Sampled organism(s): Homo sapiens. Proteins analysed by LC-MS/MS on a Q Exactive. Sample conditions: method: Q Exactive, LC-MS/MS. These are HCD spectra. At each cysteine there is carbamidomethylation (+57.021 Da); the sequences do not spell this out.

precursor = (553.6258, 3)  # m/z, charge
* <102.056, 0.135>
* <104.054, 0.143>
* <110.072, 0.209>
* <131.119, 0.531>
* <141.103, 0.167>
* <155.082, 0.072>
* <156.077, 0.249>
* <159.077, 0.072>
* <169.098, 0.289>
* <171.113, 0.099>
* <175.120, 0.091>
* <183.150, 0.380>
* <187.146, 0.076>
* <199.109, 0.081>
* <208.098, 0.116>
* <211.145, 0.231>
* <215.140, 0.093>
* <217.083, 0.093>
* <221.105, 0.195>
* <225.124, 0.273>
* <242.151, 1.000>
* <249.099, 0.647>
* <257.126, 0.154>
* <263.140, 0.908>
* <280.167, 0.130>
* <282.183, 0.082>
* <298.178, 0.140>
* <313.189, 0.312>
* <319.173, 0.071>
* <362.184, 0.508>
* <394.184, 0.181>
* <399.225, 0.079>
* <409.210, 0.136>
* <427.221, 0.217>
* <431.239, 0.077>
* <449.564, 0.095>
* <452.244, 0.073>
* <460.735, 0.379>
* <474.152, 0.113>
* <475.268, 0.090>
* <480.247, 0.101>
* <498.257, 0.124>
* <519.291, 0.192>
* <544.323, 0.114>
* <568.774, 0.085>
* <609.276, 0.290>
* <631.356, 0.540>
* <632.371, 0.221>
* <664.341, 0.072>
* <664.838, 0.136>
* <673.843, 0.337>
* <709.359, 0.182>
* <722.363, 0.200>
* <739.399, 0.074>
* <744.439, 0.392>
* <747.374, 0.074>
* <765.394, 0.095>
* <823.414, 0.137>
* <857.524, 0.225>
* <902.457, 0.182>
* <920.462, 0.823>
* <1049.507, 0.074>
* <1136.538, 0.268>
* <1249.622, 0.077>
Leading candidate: LQAPLSEPTLSQHTH (99%)
Mods: none
Precursor mass error: +7.9 ppm
Intensity explained: 58%
Bond coverage: 12 of 14
Protein's organism: Homo sapiens
Residues the ladder does not order: L1-Q2, S11-Q12
Annotated peaks: imm. E (102.056) | imm. H (110.072) | int(AP-CO) (141.103) | y1 (156.077) | int(AP) (169.098) | int(PT-CO) (171.113) | int(PL-CO) (183.150) | int(TL-CO) (187.146) | int(PT) (199.109) | int(PL) (211.145) | int(TL) (215.140) | int(SE) (217.083) | b2-NH3 (225.124) | b2 (242.151) | y2 (257.126) | int(PLS-H2O) (280.167) | int(APL) (282.183) | int(PLS) (298.178) | b3 (313.189) | y3 (394.184) | int(PTLS) (399.225) | int(PLSE) (427.221) | y12+++ (449.564) | y8++ (460.735) | y10++ (568.774) | y5 (609.276) | int(PTLSQH) (664.341) | y12-H2O++ (664.838) | y12++ (673.843) | y13++ (709.359) | y6 (722.363) | b7 (739.399) | y7 (823.414) | y8-H2O (902.457) | y8 (920.462) | y9 (1049.507) | y10 (1136.538) | y11 (1249.622)